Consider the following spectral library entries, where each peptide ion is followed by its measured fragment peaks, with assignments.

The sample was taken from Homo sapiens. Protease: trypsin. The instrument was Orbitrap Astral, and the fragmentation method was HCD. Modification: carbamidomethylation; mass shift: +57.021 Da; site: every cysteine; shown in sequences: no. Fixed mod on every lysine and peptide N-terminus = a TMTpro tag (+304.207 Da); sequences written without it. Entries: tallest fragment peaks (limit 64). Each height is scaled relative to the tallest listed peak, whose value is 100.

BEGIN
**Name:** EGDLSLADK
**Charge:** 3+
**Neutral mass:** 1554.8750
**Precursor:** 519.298
      mass Height (%) assignment
--------------------------------
  1006.999          6
   919.505          4         b6
   901.493          2     b6-H2O
   806.420         60         b5
   805.427          3
   792.442          3
   788.409         92     b5-H2O
   787.414          4
   778.427         13         a5
   762.427          3
   750.464          8         y4
   723.388          6
   719.389         47         b4
   718.388          4
   691.395          6         a4
   645.394          4
   637.384         72         y3
   636.387          3
   619.370          4     y3-H2O
   606.305        100         b3
   605.304          7
   588.296          4     b3-H2O
   580.364          3
   576.328          2
   566.346        100         y2
   565.348          4
   562.348          2
   548.332          4     y2-H2O
   544.340          2
   534.317          3
   495.770          2
   491.280          8         b2
   475.317          2
   461.304          2
   451.319         59         y1
   437.255          4
   434.255         20         b1
   420.242          3
   418.302          2
   403.713         17
   394.708         14
   388.287          5
   385.702          4
   355.163          2
   305.213         15 cleaved tag
   303.659          3
   300.155          2   int(LAD)
   272.161          4   int(SLA)
   233.181          5
   230.169         10
   222.150          3
   201.123          8    int(LS)
   194.647          3
   187.071          3    int(AD)
   185.127          3    int(LA)
   183.112          4 int(LS-H2O)
   179.049          2
   173.128         11 int(LS-CO)
   159.075          4 int(AD-CO)
   157.133          8 int(LA-CO)
   155.117          3
   141.066          2
   120.080          4
   115.086          2
END
Confidence in the match: confident, 99%